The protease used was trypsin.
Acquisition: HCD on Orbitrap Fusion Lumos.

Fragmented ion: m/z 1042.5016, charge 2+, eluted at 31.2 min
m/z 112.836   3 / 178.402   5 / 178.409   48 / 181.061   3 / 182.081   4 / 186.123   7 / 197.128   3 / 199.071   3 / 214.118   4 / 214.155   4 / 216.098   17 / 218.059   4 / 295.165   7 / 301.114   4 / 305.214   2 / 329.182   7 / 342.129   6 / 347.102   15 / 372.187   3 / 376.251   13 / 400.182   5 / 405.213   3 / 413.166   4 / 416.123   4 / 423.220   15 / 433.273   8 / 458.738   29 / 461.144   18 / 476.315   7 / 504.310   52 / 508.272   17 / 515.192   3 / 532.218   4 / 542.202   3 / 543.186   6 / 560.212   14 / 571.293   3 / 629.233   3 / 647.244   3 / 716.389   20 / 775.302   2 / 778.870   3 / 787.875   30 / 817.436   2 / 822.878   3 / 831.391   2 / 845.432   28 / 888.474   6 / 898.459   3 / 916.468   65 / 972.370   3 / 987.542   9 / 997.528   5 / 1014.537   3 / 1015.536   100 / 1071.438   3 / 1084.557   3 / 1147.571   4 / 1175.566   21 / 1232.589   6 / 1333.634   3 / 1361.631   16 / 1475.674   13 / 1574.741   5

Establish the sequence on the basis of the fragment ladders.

Precursor m/z 1042.5016 at 2+ works out to 2082.989 Da neutral mass.

y-ion series, C-terminus onward, starting at 19.018 (water plus a proton):
y1 182.081: +163.063 = Y
y2 295.165: +113.084 = L/I
y3 423.220: +128.055 = Q
Beyond the last y ion, up to the whole peptide (MH+): 1660.78 = an unassigned stretch

Beginning at a proton (1.007), read the b ions from the N-terminus:
b1 376.251: +375.244 = A with the terminal +304.21
b2 433.273: +57.022 = G
b3 504.310: +71.037 = A
b5 716.389: +212.079 = maybe D + P; order not shown
b6 845.432: +129.043 = E
b7 916.468: +71.036 = A
b8 1015.536: +99.068 = V
b9 1175.566: +160.030 = C(+57.02)
b10 1232.589: +57.023 = G
b11 1361.631: +129.042 = E
b12 1475.674: +114.043 = N
b13 1574.741: +99.067 = V

Across the two ladders, b 1574.741 to the complement of y 423.220: 87.04 = S

Reading, N- to C-terminus: (tmtpro)-AGA[gap 212.079]EAVC(cam)GENVSQLY (unresolved stretches are given as masses). Each L may be isoleucine.

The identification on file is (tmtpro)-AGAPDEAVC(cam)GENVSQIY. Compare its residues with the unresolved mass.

- PD: calculated 212.080, observed 212.079
Calculated mass 2082.985 Da; observed 2082.989 Da.

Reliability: firm
Annotation: 182.081 y1, 186.123 int. NV-CO, 214.118 int. NV, 216.098 int. SQ, 218.059 int. C(cam)G, 295.165 y2, 301.114 int. GEN, 305.214 tag ion, 329.182 int. SQI, 342.129 int. PDE, 347.102 int. C(cam)GE, 376.251 b1, 400.182 int. GENV, 405.213 y3-H2O, 413.166 int. APDE, 423.220 y3, 433.273 b2, 461.144 int. C(cam)GEN, 476.315 a3, 504.310 b3, 716.389 b5, 817.436 a6, 845.432 b6, 888.474 a7, 898.459 b7-H2O, 916.468 b7, 987.542 a8, 997.528 b8-H2O, 1015.536 b8, 1147.571 a9, 1175.566 b9, 1232.589 b10, 1333.634 a11, 1361.631 b11, 1475.674 b12, 1574.741 b13